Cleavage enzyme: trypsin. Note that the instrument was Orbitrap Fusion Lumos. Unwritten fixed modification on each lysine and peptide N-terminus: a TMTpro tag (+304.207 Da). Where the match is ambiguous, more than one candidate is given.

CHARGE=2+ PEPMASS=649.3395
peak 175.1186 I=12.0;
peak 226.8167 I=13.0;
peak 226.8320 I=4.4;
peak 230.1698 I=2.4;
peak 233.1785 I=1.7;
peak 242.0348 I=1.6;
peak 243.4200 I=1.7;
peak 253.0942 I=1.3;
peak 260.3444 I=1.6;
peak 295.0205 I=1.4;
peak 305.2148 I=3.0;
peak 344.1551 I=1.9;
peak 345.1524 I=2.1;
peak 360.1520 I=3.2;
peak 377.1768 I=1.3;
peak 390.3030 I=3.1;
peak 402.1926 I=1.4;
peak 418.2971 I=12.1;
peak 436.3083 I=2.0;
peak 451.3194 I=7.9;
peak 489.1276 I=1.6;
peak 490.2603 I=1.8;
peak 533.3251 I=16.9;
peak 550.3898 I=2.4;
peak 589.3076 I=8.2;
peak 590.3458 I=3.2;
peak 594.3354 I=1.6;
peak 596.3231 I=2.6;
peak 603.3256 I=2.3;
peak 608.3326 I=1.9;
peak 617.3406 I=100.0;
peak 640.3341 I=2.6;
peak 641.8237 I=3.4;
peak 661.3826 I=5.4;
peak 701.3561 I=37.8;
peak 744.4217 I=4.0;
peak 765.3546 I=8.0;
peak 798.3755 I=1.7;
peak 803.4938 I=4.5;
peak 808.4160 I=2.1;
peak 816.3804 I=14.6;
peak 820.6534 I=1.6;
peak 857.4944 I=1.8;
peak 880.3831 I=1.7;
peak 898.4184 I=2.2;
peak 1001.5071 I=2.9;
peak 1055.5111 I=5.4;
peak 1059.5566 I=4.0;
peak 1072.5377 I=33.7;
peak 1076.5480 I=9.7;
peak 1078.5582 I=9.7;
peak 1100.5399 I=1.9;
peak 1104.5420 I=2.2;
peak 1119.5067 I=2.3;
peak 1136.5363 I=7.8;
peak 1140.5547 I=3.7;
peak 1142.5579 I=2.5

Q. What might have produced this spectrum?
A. LN[+0.9840]GAM[+15.9949]ISDR [99%]

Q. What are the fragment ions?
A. 175.12 = y1; 377.18 = y3; 490.26 = y4; 765.35 = y7; 880.38 = y8; 418.30 = b1; 533.33 = b2; 590.35 = b3; 661.38 = b4; 808.42 = b5; 360.15 = y3-NH3; 701.36 = y7-CH4SO; 816.38 = y8-CH4SO; 744.42 = b5-CH4SO; 1059.56 = b8-CH4SO; 390.30 = a1; 617.34 = p-CH4SO^2; 640.33 = p-H2O^2; 305.21 = whole tag

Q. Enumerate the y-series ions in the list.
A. y1, y3, y4, y7 and y8.

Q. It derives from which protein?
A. Large ribosomal subunit assembly factor BipA (typA, Q6MRF0), residues 485 to 493.